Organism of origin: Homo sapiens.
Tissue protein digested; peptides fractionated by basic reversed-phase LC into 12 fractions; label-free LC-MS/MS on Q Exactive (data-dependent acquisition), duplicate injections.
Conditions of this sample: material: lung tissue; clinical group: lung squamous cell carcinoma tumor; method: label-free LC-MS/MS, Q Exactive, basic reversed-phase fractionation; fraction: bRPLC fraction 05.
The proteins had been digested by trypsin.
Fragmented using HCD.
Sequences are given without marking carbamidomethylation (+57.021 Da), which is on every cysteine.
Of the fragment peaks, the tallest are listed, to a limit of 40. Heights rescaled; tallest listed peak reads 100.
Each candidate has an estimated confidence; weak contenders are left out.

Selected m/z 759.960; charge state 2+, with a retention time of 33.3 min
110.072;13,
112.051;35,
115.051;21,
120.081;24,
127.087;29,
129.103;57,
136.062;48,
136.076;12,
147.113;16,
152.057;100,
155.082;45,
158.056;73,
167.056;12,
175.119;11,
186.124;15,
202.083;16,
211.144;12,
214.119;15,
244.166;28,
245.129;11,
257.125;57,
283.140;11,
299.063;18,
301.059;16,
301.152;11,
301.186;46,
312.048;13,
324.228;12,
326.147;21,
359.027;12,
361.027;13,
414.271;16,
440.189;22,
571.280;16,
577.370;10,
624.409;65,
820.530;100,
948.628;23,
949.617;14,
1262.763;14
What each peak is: 127.087 = internal GP-CO, 129.103 = y1-H2O+, 147.113 = y1+, 155.082 = internal GP, 158.056 = b1+, 202.083 = internal SN, 211.144 = internal PL, 244.166 = y2+, 257.125 = b2+, 283.140 = internal VSN-H2O, 301.152 = internal VSN, 301.186 = y3+, 324.228 = internal PLI, 326.147 = b3-H2O+, 414.271 = y4+, 440.189 = b4-H2O+, 571.280 = b5+, 577.370 = internal PVPLIG, 624.409 = y6+, 820.530 = y8+, 948.628 = y9+
Peptide matches:
1. [Carbamyl]-NVSNLKPVPLIGPK (90%)
Formula: C69H119N19O19
Calculated monoisotopic mass: 1517.8930 Da
Source protein: Saccharopine dehydrogenase-like oxidoreductase (SCCPDH, Q8NBX0)
Protein's organism: Homo sapiens
Measured neutral mass: 1517.905 Da
Residues the ladder does not order: S3-L5, P7-V8, P9-L10